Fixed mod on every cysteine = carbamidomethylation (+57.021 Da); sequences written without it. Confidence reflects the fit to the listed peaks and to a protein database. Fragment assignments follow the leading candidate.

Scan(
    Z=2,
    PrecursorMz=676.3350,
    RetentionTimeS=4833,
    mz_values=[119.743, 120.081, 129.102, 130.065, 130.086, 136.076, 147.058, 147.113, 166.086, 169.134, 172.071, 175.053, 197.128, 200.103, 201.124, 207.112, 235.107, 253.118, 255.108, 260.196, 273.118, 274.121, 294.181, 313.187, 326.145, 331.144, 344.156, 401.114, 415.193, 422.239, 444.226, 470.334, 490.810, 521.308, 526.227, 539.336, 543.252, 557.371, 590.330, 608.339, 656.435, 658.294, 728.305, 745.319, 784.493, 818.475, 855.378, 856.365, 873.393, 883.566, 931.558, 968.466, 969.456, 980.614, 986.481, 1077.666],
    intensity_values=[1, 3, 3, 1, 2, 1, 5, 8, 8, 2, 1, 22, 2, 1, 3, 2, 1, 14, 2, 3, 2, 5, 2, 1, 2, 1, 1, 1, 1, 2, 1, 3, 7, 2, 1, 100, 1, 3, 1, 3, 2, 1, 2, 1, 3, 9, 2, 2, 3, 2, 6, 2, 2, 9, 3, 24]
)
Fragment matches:
* 166.086 = y1
* 253.118 = y2
* 172.071 = b2
* 273.118 = b3
* 344.156 = b4
* 415.193 = b5
* 543.252 = b6
* 873.393 = b9
* 986.481 = b10
* 235.107 = y2-H2O
* 255.108 = b3-H2O
* 326.145 = b4-H2O
* 526.227 = b6-NH3
* 728.305 = b8-NH3
* 855.378 = b9-H2O
* 856.365 = b9-NH3
* 968.466 = b10-H2O
* 120.081 = Imm-F
Peptide candidates: {"GNTAAQMAQILSF": "high, 99%"}
Modifications: none
Share of listed intensity explained: 17%
Cleavages seen: 9 of 12
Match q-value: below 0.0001
Precursor neutral mass: 1350.655 Da

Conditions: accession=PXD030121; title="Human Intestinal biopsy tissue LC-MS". Species sampled: Homo sapiens. Sample details: material: colon biopsy tissue; clinical group: severe ulcerative colitis; treatment: none (no infliximab history). Proteins were subjected to digestion with trypsin. The spectra come from Orbitrap Exploris 480, and fragmentation was by HCD.